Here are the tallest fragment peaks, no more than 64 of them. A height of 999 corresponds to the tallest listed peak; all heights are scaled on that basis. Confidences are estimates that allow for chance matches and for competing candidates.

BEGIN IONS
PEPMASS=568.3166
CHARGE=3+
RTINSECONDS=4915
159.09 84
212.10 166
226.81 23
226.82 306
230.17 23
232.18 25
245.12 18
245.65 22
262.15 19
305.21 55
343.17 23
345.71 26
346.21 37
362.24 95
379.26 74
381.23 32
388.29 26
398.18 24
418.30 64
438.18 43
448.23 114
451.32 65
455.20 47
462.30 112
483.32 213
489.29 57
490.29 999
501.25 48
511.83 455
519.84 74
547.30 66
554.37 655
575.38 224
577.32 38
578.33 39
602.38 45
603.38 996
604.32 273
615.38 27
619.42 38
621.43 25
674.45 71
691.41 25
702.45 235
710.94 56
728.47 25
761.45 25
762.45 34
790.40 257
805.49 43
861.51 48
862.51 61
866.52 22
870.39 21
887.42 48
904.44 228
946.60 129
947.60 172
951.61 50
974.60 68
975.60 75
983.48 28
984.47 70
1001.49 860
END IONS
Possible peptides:
* [TMTpro]-GQLVPNWGVWSR - 99%
Mods: a TMTpro tag on the N-terminus | Molecular formula: C73[13C]7H120N20[15N]2O19 | Calculated monoisotopic mass: 1701.9276 Da | Precursor mass error: +0.2 ppm | Share of listed intensity explained: 61% | Bond coverage: 10 of 11 | Protein: Putative lysophosphatidic acid acyltransferase (Bd1844, Q6MM04) | Species: Bdellovibrio bacteriovorus | Order not shown by the fragments: S11-R12
Peak assignments:
159.09 → imm(W)
212.10 → internal PN
245.12 → y2-NH3
262.15 → y2
305.21 → tag ion
343.17 → internal WGV
362.24 → b1
398.18 → internal PNW
448.23 → y3
455.20 → internal PNWG
462.30 → a2
490.29 → b2
501.25 → y8^2+
547.30 → y4
575.38 → a3
603.38 → b3
604.32 → y5
674.45 → a4
702.45 → b4
790.40 → y6
887.42 → y7-NH3
904.44 → y7
983.48 → y8-H2O
984.47 → y8-NH3
1001.49 → y8

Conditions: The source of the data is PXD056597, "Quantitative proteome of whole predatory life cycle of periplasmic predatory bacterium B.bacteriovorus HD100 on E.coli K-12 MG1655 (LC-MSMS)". Species of origin: Bdellovibrio bacteriovorus HD100. Sample details: strain: HD100 and K-12 MG1655; material: cell pellet; genotype: wild type; medium: Ca/HEPES buffer. Protease: trypsin. Which instrument? Orbitrap Fusion Lumos.